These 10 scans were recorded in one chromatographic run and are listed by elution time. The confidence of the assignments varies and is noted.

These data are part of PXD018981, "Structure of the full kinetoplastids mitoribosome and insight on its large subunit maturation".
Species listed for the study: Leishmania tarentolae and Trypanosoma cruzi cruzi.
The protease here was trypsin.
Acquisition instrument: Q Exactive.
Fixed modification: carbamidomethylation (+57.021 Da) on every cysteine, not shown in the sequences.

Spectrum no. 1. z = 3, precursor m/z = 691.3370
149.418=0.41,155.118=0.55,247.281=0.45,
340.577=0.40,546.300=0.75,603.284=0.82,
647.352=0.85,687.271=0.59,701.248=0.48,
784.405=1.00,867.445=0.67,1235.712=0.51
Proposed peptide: DANRDDKNVLM(ox)HTASVNR
Match probability: 60%
Ions assigned: y7 at 784.405; y6 at 647.352; y5 at 546.300; y8-CH4SO at 867.445; b6 at 687.271

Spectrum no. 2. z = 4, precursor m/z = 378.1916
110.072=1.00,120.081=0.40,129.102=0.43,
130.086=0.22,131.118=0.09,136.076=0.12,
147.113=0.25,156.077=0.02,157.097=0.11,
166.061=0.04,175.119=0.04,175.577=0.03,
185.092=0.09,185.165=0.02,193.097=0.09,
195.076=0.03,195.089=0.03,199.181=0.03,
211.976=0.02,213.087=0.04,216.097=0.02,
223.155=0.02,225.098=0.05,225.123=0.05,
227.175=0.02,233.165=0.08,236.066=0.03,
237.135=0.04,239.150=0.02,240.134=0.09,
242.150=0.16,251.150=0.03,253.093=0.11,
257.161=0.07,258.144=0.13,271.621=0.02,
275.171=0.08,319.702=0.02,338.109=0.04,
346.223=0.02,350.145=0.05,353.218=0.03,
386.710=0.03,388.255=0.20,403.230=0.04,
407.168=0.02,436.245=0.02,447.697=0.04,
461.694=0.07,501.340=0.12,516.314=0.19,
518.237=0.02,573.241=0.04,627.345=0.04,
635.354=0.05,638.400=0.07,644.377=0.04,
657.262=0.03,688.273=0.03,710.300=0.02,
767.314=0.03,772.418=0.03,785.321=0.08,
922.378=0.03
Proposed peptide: SPDHGYSQHILQK
Match probability: 99%
Mods: none
Formula: C66H100N20O21
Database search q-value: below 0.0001
Ions assigned: immonium H at 110.072; y1-H2O at 129.102; y1 at 147.113; y1-NH3 at 130.086; y3 at 388.255; int LQ at 242.150; y2-NH3 at 258.144; y4 at 501.340; immonium Y at 136.076; int DH at 253.093; a2 at 157.097; b2 at 185.092; y2 at 275.171; y2-H2O at 257.161; y5 at 638.400; int DH-CO at 225.098; int PDH at 350.145; int PD at 213.087; b6 at 657.262; int IL-CO at 199.181; int HI at 251.150; int HG at 195.089; int SQ at 216.097; int HI-CO at 223.155; int PDHG at 407.168; int IL at 227.175; y5^2+ at 319.702

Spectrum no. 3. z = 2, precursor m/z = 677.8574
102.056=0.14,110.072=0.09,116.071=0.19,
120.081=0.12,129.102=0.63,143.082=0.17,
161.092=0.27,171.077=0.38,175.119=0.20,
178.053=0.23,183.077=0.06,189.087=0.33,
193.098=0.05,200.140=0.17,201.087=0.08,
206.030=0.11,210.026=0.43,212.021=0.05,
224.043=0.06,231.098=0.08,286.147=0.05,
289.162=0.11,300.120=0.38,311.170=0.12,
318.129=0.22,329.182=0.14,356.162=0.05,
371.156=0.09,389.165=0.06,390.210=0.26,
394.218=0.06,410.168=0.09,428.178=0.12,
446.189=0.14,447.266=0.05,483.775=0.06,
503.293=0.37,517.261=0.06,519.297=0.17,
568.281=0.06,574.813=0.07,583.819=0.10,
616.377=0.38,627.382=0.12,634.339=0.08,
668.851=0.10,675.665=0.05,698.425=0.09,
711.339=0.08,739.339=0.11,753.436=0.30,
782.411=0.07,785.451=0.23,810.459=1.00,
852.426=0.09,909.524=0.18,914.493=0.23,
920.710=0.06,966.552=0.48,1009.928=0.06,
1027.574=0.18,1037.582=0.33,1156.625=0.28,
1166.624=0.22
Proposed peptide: STEAGVGHLLTNR
Match probability: 99%
Mods: none
Formula: C56H95N19O20
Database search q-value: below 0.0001
Ions assigned: y7 at 810.459; y9 at 966.552; b2-H2O at 171.077; y5 at 616.377; b3-H2O at 300.120; y4 at 503.293; b2 at 189.087; y10 at 1037.582; y6 at 753.436; a2 at 161.092; y3 at 390.210; y11 at 1166.624; b3 at 318.129; y1 at 175.119; y8 at 909.524; y10^2+ at 519.297; b5 at 446.189; immonium E at 102.056; b5-H2O at 428.178; y2 at 289.162; b8 at 739.339; y11^2+ at 583.819; p-H2O^2+ at 668.851; b9 at 852.426; immonium H at 110.072; b4-H2O at 371.156; a8 at 711.339; int EA at 201.087; y12^2+ at 634.339; int TE at 231.098; y11-H2O^2+ at 574.813; int EA-H2O at 183.077; b4 at 389.165; y9^2+ at 483.775
Probable second peptide in the scan: AKELESAPLIER, charge 2, m/z 678.38; its peaks: b2 at 200.140; b3 at 329.182; y5 at 627.382; y7 at 785.451; y8 at 914.493; y9 at 1027.574; y10 at 1156.625

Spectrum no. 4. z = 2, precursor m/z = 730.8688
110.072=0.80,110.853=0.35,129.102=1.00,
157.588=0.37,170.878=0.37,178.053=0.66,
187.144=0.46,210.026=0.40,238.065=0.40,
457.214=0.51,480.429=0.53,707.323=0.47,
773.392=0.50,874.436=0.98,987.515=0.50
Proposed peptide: KSEELTEDTPRR
Match probability: 90%
Mods: none
Formula: C59H101N19O24
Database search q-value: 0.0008
Ions assigned: y7 at 874.436; y8 at 987.515; y6 at 773.392

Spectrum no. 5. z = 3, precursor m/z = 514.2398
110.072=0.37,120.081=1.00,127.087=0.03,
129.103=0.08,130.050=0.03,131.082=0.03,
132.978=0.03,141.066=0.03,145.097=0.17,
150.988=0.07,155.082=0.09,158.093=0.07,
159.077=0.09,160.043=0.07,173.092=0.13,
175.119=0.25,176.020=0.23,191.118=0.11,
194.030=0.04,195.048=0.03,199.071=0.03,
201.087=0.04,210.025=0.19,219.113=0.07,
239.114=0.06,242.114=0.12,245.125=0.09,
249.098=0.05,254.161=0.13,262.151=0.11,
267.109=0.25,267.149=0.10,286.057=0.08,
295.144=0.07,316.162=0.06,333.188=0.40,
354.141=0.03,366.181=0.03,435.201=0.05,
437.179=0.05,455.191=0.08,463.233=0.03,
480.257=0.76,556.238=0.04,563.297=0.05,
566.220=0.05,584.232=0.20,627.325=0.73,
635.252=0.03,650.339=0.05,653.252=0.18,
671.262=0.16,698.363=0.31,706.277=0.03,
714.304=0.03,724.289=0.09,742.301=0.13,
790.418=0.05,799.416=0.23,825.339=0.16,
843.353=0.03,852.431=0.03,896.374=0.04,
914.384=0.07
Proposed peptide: HESTESATAFFASR
Match probability: 99%
Mods: none
Formula: C66H97N19O24
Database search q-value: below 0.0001
Ions assigned: immonium F at 120.081; y4 at 480.257; y5 at 627.325; y3 at 333.188; immonium H at 110.072; y6 at 698.363; y1 at 175.119; b2 at 267.109; y7 at 799.416; b5 at 584.232; b6-H2O at 653.252; int AT-CO at 145.097; b8-H2O at 825.339; b6 at 671.262; int AT at 173.092; b7 at 742.301; y2 at 262.151; int AF-CO at 191.118; int FF-CO at 267.149; int AT-H2O at 155.082; y2-NH3 at 245.125; b7-H2O at 724.289; int SA at 159.077; b4 at 455.191; int FF at 295.144; b9 at 914.384; y1-NH3 at 158.093; int AF at 219.113; a2 at 239.114; y3-NH3 at 316.162; b4-H2O at 437.179; b2-H2O at 249.098; b5-H2O at 566.220; a5 at 556.238; b9-H2O at 896.374; int SA-CO at 131.082; int AFF at 366.181; y4-NH3 at 463.233; b8 at 843.353; b3 at 354.141; int SA-H2O at 141.066; a7 at 714.304; y8-H2O at 852.431

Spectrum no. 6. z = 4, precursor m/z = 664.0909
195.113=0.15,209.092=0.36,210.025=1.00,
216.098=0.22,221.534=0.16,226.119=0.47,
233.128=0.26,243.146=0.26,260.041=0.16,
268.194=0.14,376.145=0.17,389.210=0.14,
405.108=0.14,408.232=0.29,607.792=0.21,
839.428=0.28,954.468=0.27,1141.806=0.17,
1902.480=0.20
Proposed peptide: NKLVRPTLLCDEPYDFNRTSSK
Match probability: 60%
Ions assigned: b2-NH3 at 226.119; y7 at 839.428; y8 at 954.468; b2 at 243.146; y10^2+ at 607.792; int CDE at 405.108

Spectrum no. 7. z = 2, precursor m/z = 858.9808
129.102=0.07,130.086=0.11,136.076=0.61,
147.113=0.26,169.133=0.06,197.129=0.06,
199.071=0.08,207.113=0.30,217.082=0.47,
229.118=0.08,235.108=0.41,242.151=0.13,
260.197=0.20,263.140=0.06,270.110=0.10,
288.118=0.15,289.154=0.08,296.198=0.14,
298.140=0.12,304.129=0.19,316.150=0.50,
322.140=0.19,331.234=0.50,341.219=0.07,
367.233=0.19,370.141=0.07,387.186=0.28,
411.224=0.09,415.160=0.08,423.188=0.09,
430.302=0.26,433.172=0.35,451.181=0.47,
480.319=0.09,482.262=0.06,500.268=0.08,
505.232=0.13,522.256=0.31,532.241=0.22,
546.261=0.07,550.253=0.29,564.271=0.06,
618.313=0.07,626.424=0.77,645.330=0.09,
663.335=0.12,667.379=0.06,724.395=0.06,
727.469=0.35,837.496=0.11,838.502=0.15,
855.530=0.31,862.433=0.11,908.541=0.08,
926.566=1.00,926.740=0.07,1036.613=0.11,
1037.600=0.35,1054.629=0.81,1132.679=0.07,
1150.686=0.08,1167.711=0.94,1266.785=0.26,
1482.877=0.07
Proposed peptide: YASEVLQAQTPVVALK
Match probability: 99%
Mods: none
Formula: C78H129N19O24
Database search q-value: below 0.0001
Ions assigned: y9 at 926.566; y11 at 1167.711; y10 at 1054.629; y6 at 626.424; immonium Y at 136.076; int SEV at 316.150; y3 at 331.234; int SE at 217.082; b4 at 451.181; b2 at 235.108; b4-H2O at 433.172; y10-NH3 at 1037.600; y7 at 727.469; a5 at 522.256; y8 at 855.530; a2 at 207.113; b5 at 550.253; int ASEV at 387.186; y4 at 430.302; y1 at 147.113; y12 at 1266.785; b5-H2O at 532.241; y2 at 260.197; int PVVA at 367.233; b3 at 322.140; b3-H2O at 304.129; y8-NH3 at 838.502; int ASE at 288.118; int PVV at 296.198; int LQ at 242.151; b6 at 663.335; int SEV-H2O at 298.140; y1-NH3 at 130.086; y10-H2O at 1036.613; b8 at 862.433; int ASE-H2O at 270.110; b6-H2O at 645.330; int PVVAL at 480.319; a4 at 423.188; int SE-H2O at 199.071; y11-NH3 at 1150.686; int EV at 229.118; y1-H2O at 129.102; int VLQ at 341.219; int PV-CO at 169.133; int PV at 197.129

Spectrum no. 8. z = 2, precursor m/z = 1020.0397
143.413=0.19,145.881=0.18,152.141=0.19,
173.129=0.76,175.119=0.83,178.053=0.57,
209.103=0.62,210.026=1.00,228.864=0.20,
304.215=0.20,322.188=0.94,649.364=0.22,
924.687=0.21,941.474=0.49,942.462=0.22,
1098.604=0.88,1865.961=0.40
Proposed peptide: AHLPTRPLPDYEVVFER
Match probability: 90%
Mods: none
Formula: C94H143N25O26
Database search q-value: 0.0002
Ions assigned: b3 at 322.188; b10 at 1098.604; y1 at 175.119; b2 at 209.103; y7 at 941.474; y5 at 649.364

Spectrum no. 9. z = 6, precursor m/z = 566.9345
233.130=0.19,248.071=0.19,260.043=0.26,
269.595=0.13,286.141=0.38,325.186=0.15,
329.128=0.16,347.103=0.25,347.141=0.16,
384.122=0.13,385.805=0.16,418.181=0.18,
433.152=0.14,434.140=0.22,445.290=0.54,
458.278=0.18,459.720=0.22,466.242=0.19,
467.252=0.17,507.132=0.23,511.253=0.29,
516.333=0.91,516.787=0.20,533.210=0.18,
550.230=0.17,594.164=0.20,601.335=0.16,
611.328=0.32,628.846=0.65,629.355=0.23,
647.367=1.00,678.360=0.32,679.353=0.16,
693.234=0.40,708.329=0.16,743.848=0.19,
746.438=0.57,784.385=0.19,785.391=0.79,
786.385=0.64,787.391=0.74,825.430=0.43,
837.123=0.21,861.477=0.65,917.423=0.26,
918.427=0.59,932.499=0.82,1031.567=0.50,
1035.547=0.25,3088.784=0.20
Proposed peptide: VSCADCPTPYSKDIEMASQPQVADVMAAAKR
Match probability: 90%
Mods: only the fixed ones
Formula: C141H230N40O49S4
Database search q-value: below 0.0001
Ions assigned: y6 at 647.367; y5 at 516.333; y9 at 932.499; y12^2+ at 628.846; y8 at 861.477; y7 at 746.438; y4 at 445.290; y10 at 1031.567; b6 at 693.234; int VAD at 286.141; int PQVAD at 511.253; int CAD at 347.103; int CADC at 507.132; int SC at 248.071; b5 at 533.210; b4 at 418.181; b3 at 347.141; b3-H2O at 329.128; int PQV at 325.186

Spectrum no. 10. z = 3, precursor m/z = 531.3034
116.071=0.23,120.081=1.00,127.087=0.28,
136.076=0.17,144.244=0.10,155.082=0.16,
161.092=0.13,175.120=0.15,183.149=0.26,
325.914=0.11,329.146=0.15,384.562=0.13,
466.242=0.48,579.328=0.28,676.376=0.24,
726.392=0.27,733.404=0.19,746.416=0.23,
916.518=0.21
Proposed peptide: IIREYALGPLFGSR
Match probability: 90%
Mods: none
Formula: C74H118N20O19
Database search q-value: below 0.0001
Ions assigned: immonium F at 120.081; y4 at 466.242; int GP-CO at 127.087; y5 at 579.328; y6 at 676.376; b6 at 746.416; b8 at 916.518; y7 at 733.404; immonium Y at 136.076; int GP at 155.082; y1 at 175.120